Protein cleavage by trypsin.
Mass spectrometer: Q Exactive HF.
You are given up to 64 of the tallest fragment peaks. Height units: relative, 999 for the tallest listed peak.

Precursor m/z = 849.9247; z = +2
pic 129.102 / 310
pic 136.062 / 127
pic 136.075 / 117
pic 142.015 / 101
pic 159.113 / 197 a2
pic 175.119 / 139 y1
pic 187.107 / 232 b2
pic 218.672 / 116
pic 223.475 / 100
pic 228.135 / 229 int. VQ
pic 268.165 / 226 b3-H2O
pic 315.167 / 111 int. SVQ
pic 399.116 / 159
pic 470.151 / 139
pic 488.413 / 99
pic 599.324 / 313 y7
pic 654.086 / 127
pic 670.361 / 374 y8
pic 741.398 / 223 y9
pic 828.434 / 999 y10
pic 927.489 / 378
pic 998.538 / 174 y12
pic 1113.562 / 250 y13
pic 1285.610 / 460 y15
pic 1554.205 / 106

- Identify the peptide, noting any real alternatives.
  VSVQGDDAVSAAGGPAAAR (confidence 99%)

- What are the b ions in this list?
  b2.